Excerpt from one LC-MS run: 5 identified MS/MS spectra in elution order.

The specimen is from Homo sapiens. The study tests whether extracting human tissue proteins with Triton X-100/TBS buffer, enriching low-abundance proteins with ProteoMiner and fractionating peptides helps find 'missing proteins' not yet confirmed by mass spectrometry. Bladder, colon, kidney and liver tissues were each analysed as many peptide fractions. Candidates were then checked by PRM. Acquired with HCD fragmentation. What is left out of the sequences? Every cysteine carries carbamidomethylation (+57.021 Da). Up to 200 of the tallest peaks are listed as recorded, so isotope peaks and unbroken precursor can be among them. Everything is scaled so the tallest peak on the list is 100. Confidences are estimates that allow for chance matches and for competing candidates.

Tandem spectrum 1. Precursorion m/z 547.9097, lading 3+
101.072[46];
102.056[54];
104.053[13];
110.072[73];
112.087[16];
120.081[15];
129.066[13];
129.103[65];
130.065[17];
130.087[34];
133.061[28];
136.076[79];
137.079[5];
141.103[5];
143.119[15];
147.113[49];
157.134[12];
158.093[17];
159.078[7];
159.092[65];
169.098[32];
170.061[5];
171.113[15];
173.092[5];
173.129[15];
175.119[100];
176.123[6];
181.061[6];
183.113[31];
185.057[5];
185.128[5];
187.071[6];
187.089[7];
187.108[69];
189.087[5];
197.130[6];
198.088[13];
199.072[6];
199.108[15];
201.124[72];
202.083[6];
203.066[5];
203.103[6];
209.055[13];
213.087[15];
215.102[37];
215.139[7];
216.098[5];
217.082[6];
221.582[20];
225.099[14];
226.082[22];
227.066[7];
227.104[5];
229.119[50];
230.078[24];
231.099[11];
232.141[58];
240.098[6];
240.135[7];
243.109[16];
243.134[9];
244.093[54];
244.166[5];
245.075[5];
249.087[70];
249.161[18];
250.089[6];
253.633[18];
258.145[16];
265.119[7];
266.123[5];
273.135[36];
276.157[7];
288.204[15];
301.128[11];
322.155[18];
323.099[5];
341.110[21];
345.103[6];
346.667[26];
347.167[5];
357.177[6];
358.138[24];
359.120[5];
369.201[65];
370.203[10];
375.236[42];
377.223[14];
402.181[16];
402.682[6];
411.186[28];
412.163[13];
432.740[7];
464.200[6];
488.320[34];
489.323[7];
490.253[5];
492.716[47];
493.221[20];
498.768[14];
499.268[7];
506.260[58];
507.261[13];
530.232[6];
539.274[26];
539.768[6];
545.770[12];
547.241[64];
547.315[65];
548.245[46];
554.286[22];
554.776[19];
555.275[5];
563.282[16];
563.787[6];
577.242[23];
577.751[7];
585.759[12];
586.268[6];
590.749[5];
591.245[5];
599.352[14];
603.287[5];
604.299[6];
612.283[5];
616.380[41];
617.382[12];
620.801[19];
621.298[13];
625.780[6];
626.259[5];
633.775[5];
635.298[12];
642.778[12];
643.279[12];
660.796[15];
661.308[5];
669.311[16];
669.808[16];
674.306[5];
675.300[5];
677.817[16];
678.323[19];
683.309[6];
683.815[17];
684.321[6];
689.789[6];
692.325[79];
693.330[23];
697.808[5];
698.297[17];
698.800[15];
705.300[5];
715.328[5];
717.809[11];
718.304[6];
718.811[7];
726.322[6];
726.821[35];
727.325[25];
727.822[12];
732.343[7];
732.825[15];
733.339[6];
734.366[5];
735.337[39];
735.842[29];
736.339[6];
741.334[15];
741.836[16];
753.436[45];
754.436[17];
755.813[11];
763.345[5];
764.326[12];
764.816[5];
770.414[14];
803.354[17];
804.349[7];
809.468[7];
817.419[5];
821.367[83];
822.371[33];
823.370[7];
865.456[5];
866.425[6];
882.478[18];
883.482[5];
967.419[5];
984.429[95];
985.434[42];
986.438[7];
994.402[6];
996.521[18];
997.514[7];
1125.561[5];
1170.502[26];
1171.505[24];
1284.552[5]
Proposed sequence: IDQNWYEGEHHGR with an M+1 precursor (strong)
Calculated monoisotopic mass: 1639.7128 Da
What each peak is:
* 175.119 = y1
* 232.141 = y2
* 369.201 = y3
* 506.260 = y4
* 253.633 = y4^2+
* 635.298 = y5
* 692.325 = y6
* 346.667 = y6^2+
* 821.367 = y7
* 411.186 = y7^2+
* 984.429 = y8
* 492.716 = y8^2+
* 1170.502 = y9
* 585.759 = y9^2+
* 1284.552 = y10
* 642.778 = y10^2+
* 764.326 = y12^2+
* 229.119 = b2
* 357.177 = b3
* 705.300 = b11^2+
* 158.093 = y1-17
* 674.306 = y6-18
* 675.300 = y6-17
* 803.354 = y7-18
* 402.181 = y7-18^2+
* 577.242 = y9-17^2+
* 633.775 = y10-18^2+
* 697.808 = y11-18^2+
* 698.297 = y11-17^2+
* 755.813 = y12-17^2+
* 201.124 = a2
* 159.078 = internal EG-28
* 187.071 = internal EG
* 216.098 = internal DQ-28
* 243.109 = internal QN
* 244.093 = internal DQ
* 273.135 = internal NW-28
* 301.128 = internal NW
* 358.138 = internal DQN
* 101.072 = imm(Q)
* 102.056 = imm(E)
* 110.072 = imm(H)
* 112.087 = imm(R-17)
* 136.076 = imm(Y)
* 159.092 = imm(W)
* 137.079 = imm(Y) isotope
* 176.123 = y1 isotope
* 347.167 = y6^2+ isotope
* 370.203 = y3 isotope
* 402.682 = y7-18^2+ isotope
* 493.221 = y8^2+ isotope
* 507.261 = y4 isotope
* 643.279 = y10^2+ isotope
* 693.330 = y6 isotope
* 698.800 = y11-17^2+ isotope
* 822.371 = y7 isotope
* 823.370 = y7 2nd isotope
* 985.434 = y8 isotope
* 986.438 = y8 2nd isotope
* 1171.505 = y9 isotope

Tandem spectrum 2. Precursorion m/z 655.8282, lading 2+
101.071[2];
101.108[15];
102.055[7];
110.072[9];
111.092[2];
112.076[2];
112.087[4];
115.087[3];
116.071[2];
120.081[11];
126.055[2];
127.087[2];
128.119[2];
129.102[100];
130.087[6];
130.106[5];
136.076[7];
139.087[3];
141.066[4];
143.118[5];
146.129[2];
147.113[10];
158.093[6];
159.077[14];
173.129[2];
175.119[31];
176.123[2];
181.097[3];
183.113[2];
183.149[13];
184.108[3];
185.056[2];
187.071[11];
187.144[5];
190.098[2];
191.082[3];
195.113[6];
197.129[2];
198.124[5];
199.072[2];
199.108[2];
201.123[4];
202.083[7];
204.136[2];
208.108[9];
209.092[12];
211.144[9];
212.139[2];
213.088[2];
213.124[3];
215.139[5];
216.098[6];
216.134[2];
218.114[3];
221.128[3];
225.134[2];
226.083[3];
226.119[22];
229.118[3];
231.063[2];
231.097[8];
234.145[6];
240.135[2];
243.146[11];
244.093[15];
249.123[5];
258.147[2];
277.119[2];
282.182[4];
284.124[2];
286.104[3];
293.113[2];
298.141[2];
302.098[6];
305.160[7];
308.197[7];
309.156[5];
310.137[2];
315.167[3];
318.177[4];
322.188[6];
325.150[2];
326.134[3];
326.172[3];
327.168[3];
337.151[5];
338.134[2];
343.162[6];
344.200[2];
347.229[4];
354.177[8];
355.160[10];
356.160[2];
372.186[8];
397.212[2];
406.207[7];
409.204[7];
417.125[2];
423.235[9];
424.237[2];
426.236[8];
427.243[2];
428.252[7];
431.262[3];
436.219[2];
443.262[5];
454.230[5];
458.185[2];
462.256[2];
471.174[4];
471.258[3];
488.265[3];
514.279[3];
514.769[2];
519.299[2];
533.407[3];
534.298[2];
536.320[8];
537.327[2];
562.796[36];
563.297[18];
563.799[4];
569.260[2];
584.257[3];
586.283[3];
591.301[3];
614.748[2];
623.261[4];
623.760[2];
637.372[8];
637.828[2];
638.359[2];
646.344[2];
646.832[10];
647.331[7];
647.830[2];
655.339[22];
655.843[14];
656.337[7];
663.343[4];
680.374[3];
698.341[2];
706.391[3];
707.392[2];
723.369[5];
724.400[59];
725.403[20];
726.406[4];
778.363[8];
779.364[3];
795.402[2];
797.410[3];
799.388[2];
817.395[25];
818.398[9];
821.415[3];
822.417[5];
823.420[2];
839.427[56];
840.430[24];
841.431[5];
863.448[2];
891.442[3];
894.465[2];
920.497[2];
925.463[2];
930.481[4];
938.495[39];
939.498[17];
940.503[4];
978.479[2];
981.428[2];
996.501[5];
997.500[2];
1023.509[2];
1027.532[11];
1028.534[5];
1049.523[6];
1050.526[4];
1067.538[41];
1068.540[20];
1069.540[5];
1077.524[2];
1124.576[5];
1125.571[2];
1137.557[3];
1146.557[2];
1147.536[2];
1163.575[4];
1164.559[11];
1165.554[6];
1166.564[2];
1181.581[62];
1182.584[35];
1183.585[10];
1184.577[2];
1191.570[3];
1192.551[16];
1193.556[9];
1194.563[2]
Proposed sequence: KNEVDSTLTFR with an M+1 precursor (strong)
Calculated monoisotopic mass: 1308.6674 Da
What each peak is:
* 175.119 = y1
* 322.188 = y2
* 423.235 = y3
* 536.320 = y4
* 637.372 = y5
* 724.400 = y6
* 839.427 = y7
* 938.495 = y8
* 1067.538 = y9
* 1181.581 = y10
* 243.146 = b2
* 372.186 = b3
* 471.258 = b4
* 586.283 = b5
* 158.093 = y1-17
* 305.160 = y2-17
* 406.207 = y3-17
* 519.299 = y4-17
* 706.391 = y6-18
* 821.415 = y7-18
* 1049.523 = y9-18
* 1163.575 = y10-18
* 1164.559 = y10-17
* 225.134 = b2-18
* 226.119 = b2-17
* 354.177 = b3-18
* 355.160 = b3-17
* 454.230 = b4-17
* 569.260 = b5-17
* 101.108 = a1
* 443.262 = a4
* 646.832 = parent-17^2+
* 655.339 = parent^2+
* 187.144 = internal TL-28
* 197.129 = internal TL-18
* 201.123 = internal EV-28
* 215.139 = internal TL
* 216.098 = internal NE-28
* 221.128 = internal TF-28
* 226.083 = internal NE-18
* 229.118 = internal EV
* 244.093 = internal NE
* 249.123 = internal TF
* 325.150 = internal NEV-18
* 343.162 = internal NEV
* 102.055 = imm(E)
* 112.087 = imm(R-17)
* 120.081 = imm(F)
* 176.123 = y1 isotope
* 424.237 = y3 isotope
* 537.327 = y4 isotope
* 647.331 = parent-17^2+ isotope
* 647.830 = parent-17^2+ 2nd isotope
* 655.843 = parent^2+ isotope
* 707.392 = y6-18 isotope
* 725.403 = y6 isotope
* 726.406 = y6 2nd isotope
* 822.417 = y7-18 isotope
* 823.420 = y7-18 2nd isotope
* 840.430 = y7 isotope
* 841.431 = y7 2nd isotope
* 939.498 = y8 isotope
* 940.503 = y8 2nd isotope
* 1050.526 = y9-18 isotope
* 1068.540 = y9 isotope
* 1069.540 = y9 2nd isotope
* 1165.554 = y10-17 isotope
* 1166.564 = y10-17 2nd isotope
* 1182.584 = y10 isotope
* 1183.585 = y10 2nd isotope
Apparently also in the isolation window: DADDAVYELNGK/2 at m/z 655.30, with y1 147.113, b2 187.071, y2 204.136, b3 302.098, y3 318.177, b4 417.125, y4 431.262, y6 723.369, y11 1194.563

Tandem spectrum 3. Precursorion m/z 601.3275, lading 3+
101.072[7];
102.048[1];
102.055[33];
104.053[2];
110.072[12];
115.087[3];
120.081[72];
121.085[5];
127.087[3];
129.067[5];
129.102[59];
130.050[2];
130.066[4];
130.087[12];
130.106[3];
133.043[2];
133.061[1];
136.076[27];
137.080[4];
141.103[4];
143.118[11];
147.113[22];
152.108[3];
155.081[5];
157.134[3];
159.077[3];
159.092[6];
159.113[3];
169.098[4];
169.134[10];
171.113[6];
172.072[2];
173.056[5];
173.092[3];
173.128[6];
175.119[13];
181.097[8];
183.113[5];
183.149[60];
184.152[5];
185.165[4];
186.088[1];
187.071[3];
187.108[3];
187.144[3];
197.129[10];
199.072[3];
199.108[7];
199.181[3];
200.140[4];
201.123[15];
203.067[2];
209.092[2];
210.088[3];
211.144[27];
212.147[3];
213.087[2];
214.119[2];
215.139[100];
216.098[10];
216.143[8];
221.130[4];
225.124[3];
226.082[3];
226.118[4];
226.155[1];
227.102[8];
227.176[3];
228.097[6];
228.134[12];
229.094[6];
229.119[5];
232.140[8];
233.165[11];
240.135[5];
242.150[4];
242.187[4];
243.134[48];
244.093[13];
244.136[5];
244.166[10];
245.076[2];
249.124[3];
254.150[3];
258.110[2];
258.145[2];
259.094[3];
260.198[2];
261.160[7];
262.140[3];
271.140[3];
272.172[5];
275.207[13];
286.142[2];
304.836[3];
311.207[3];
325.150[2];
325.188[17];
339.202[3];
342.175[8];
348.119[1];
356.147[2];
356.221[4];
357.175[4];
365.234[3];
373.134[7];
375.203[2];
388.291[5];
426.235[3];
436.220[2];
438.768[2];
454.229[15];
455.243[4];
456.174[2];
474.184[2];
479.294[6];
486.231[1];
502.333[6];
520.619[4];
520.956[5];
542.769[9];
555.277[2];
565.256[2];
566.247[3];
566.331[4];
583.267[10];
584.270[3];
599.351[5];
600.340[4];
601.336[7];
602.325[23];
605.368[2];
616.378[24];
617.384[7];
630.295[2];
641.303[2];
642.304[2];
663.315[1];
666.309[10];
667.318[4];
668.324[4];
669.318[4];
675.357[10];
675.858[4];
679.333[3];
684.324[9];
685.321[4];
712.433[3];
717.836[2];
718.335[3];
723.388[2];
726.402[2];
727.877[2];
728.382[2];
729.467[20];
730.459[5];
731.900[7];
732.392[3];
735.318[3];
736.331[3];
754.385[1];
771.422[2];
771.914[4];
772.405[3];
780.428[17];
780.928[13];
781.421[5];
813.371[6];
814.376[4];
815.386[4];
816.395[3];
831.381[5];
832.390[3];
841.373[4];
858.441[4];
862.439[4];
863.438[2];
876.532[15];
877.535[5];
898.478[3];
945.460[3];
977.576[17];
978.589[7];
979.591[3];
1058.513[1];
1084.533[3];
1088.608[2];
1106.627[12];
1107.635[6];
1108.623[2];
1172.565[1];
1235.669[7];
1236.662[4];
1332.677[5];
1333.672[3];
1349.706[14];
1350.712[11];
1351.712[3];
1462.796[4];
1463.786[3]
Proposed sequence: LEPLNEETFINNLKK (very strong)
Calculated monoisotopic mass: 1800.9622 Da
What each peak is:
* 147.113 = y1
* 275.207 = y2
* 388.291 = y3
* 502.333 = y4
* 616.378 = y5
* 729.467 = y6
* 365.234 = y6^2+
* 876.532 = y7
* 438.768 = y7^2+
* 977.576 = y8
* 1106.627 = y9
* 1235.669 = y10
* 1349.706 = y11
* 675.357 = y11^2+
* 1462.796 = y12
* 731.900 = y12^2+
* 780.428 = y13^2+
* 520.619 = y13^3+
* 243.134 = b2
* 129.102 = y1-18
* 130.087 = y1-17
* 599.351 = y5-17
* 712.433 = y6-17
* 1088.608 = y9-18
* 1332.677 = y11-17
* 723.388 = y12-17^2+
* 771.422 = y13-18^2+
* 771.914 = y13-17^2+
* 225.124 = b2-18
* 679.333 = b6-17
* 215.139 = a2
* 325.188 = internal PLN
* 342.175 = internal INN
* 357.175 = internal LNE
* 373.134 = internal NEE
* 375.203 = internal FIN
* 454.229 = internal EPLN
* 474.184 = internal NEET
* 684.324 = internal PLNEET
* 102.055 = imm(E)
* 120.081 = imm(F)
* 121.085 = imm(F) isotope
* 216.143 = a2 isotope
* 244.136 = b2 isotope
* 520.956 = y13^3+ isotope
* 617.384 = y5 isotope
* 675.858 = y11^2+ isotope
* 685.321 = internal PLNEET isotope
* 780.928 = y13^2+ isotope
* 877.535 = y7 isotope
* 1107.635 = y9 isotope
* 1236.662 = y10 isotope
* 1333.672 = y11-17 isotope
* 1350.712 = y11 isotope
* 1351.712 = y11 2nd isotope

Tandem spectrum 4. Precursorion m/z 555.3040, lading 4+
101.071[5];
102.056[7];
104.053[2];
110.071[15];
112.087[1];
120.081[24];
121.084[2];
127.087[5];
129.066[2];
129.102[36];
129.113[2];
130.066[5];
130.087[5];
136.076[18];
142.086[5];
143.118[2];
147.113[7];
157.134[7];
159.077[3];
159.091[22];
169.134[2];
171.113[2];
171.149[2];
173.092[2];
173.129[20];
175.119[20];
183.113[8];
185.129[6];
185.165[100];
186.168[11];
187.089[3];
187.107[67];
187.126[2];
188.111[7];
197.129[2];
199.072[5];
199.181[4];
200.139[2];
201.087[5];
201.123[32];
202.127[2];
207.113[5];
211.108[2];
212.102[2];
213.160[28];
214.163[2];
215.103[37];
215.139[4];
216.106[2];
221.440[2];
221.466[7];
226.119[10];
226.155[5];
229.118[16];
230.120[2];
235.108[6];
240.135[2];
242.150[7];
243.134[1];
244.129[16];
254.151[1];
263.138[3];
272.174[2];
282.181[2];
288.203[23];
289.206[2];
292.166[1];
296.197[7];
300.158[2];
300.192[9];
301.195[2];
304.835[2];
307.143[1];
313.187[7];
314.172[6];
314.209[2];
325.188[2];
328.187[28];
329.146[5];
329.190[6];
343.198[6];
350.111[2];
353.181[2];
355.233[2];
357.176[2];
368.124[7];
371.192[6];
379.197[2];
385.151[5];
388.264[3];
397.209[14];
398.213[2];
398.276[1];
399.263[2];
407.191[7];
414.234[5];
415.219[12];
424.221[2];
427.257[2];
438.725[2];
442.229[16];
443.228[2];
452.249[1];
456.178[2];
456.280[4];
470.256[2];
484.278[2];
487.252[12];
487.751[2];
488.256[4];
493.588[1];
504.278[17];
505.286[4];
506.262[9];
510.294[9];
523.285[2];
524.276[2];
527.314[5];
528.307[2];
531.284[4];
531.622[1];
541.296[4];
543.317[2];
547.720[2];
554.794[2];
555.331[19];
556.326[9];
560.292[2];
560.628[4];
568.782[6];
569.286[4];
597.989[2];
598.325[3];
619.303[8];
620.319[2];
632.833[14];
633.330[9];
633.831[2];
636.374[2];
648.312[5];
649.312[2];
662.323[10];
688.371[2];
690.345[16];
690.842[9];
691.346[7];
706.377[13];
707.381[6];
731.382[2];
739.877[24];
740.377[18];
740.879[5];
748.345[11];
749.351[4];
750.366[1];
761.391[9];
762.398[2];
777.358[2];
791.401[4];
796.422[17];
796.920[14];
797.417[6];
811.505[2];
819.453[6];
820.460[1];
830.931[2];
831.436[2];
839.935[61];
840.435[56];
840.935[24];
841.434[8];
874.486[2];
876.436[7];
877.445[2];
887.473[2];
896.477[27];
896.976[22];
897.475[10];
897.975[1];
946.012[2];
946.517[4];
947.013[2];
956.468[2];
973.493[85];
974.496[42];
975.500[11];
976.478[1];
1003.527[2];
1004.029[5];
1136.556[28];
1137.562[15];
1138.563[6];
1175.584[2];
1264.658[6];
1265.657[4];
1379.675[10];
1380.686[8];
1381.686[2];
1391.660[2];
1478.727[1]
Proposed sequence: VLDVISLVDKYPKEDSEIR (very strong)
Calculated monoisotopic mass: 2217.1893 Da
What each peak is:
* 175.119 = y1
* 288.203 = y2
* 504.278 = y4
* 619.303 = y5
* 748.345 = y6
* 876.436 = y7
* 438.725 = y7^2+
* 973.493 = y8
* 487.252 = y8^2+
* 1136.556 = y9
* 568.782 = y9^2+
* 1264.658 = y10
* 632.833 = y10^2+
* 1379.675 = y11
* 690.345 = y11^2+
* 739.877 = y12^2+
* 493.588 = y12^3+
* 796.422 = y13^2+
* 531.284 = y13^3+
* 839.935 = y14^2+
* 560.292 = y14^3+
* 896.477 = y15^2+
* 597.989 = y15^3+
* 946.012 = y16^2+
* 1003.527 = y17^2+
* 213.160 = b2
* 328.187 = b3
* 427.257 = b4
* 244.129 = y4-17^2+
* 956.468 = y8-17
* 830.931 = y14-18^2+
* 887.473 = y15-18^2+
* 185.165 = a2
* 300.192 = a3
* 399.263 = a4
* 173.129 = internal IS-28
* 183.113 = internal IS-18
* 187.107 = internal DV-28
* 201.123 = internal IS
* 215.103 = internal DV
* 215.139 = internal EI-28
* 226.155 = internal PK
* 229.118 = internal LD
* 243.134 = internal EI
* 292.166 = internal KY
* 296.197 = internal ISL-18
* 314.209 = internal ISL
* 343.198 = internal VDK
* 407.191 = internal DKY
* 415.219 = internal DVIS
* 456.280 = internal LVDK
* 506.262 = internal VDKY
* 102.056 = imm(E)
* 112.087 = imm(R-17)
* 129.113 = imm(R)
* 136.076 = imm(Y)
* 186.168 = a2 isotope
* 188.111 = internal DV-28 isotope
* 202.127 = internal IS isotope
* 214.163 = b2 isotope
* 216.106 = internal DV isotope
* 230.120 = internal LD isotope
* 289.206 = y2 isotope
* 301.195 = a3 isotope
* 329.190 = b3 isotope
* 487.751 = y8^2+ isotope
* 505.286 = y4 isotope
* 531.622 = y13^3+ isotope
* 569.286 = y9^2+ isotope
* 598.325 = y15^3+ isotope
* 633.330 = y10^2+ isotope
* 633.831 = y10^2+ 2nd isotope
* 690.842 = y11^2+ isotope
* 691.346 = y11^2+ 2nd isotope
* 740.377 = y12^2+ isotope
* 740.879 = y12^2+ 2nd isotope
* 749.351 = y6 isotope
* 796.920 = y13^2+ isotope
* 797.417 = y13^2+ 2nd isotope
* 831.436 = y14-18^2+ isotope
* 840.435 = y14^2+ isotope
* 840.935 = y14^2+ 2nd isotope
* 841.434 = y14^2+ 3rd isotope
* 877.445 = y7 isotope
* 896.976 = y15^2+ isotope
* 897.475 = y15^2+ 2nd isotope
* 897.975 = y15^2+ 3rd isotope
* 946.517 = y16^2+ isotope
* 947.013 = y16^2+ 2nd isotope
* 974.496 = y8 isotope
* 975.500 = y8 2nd isotope
* 1004.029 = y17^2+ isotope
* 1137.562 = y9 isotope
* 1138.563 = y9 2nd isotope
* 1265.657 = y10 isotope
* 1380.686 = y11 isotope
* 1381.686 = y11 2nd isotope

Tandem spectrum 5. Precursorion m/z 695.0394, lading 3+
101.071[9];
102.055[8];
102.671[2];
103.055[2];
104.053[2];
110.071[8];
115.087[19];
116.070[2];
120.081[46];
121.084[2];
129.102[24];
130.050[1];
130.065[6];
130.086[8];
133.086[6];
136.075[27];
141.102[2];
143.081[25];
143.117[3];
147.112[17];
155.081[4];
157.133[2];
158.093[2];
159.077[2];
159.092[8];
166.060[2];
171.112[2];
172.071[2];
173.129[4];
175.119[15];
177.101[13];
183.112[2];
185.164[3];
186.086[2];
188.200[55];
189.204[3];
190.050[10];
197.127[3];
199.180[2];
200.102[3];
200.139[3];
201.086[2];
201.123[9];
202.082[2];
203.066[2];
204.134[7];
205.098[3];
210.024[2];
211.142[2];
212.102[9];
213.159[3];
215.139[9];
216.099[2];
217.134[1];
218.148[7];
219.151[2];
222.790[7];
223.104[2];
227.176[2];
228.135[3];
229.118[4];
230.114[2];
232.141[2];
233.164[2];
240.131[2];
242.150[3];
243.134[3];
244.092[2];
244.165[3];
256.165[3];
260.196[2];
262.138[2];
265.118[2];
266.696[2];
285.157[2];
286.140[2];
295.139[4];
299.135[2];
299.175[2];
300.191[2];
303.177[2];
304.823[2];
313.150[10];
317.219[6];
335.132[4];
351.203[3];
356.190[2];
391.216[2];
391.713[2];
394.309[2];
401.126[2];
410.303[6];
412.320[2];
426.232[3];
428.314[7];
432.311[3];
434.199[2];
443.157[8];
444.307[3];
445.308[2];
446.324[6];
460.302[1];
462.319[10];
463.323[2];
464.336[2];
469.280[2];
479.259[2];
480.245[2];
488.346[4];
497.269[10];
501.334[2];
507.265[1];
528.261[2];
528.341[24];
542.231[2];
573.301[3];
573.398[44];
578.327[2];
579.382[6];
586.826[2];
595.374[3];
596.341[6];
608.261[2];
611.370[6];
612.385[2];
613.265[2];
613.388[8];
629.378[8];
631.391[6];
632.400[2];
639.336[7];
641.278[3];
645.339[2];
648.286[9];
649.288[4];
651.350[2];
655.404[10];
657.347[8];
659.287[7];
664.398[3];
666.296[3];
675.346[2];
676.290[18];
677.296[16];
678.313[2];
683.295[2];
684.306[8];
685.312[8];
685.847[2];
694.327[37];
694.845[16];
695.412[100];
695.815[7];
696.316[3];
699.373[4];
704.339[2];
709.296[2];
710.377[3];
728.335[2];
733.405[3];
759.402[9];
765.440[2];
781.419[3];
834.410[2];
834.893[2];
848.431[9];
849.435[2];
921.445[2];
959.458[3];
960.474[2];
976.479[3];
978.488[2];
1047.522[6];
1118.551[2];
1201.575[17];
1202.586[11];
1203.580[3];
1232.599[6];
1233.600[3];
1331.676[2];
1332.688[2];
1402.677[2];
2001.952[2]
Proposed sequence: (+43.01)-VIPNTLAVNAAQDSTDLVAK (very strong)
Calculated monoisotopic mass: 2082.0957 Da
What each peak is:
* 147.112 = y1
* 218.148 = y2
* 317.219 = y3
* 733.405 = y7
* 848.431 = y8
* 976.479 = y9
* 1047.522 = y10
* 1118.551 = y11
* 1232.599 = y12
* 1331.676 = y13
* 143.081 = b1
* 256.165 = b2
* 129.102 = y1-18
* 130.086 = y1-17
* 200.139 = y2-18
* 201.123 = y2-17
* 300.191 = y3-17
* 959.458 = y9-17
* 115.087 = a1
* 101.071 = imm(Q)
* 219.151 = y2 isotope
* 849.435 = y8 isotope
* 1233.600 = y12 isotope
* 1332.688 = y13 isotope